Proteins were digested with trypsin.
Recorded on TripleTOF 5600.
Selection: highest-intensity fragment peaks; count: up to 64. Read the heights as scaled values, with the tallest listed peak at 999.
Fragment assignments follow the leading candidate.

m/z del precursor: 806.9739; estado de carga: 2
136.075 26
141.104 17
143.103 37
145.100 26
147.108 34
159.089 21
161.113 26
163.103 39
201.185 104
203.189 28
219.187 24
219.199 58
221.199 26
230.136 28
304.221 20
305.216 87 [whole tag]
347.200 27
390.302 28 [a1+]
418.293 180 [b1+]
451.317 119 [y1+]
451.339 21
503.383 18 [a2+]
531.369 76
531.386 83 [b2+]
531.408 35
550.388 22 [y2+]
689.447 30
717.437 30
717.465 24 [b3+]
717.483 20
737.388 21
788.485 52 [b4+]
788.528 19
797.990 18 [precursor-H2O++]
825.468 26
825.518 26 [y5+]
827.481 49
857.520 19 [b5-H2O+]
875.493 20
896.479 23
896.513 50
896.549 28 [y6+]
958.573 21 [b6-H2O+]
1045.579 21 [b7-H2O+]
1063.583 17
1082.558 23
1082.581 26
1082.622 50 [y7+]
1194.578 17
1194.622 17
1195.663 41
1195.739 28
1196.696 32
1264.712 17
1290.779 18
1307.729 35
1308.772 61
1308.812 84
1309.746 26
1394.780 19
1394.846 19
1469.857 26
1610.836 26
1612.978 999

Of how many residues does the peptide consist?
9 amino acid residues.

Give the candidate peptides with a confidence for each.
[iTRAQ8plex]-LLWASTSVK[iTRAQ8plex] (secure)

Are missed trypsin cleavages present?
The peptide contains none.

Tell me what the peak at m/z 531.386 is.
Identity of m/z 531.386: b2+ - the first 2 residues (LL), charge 1+.

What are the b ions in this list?
b1, b2, b3 and b4.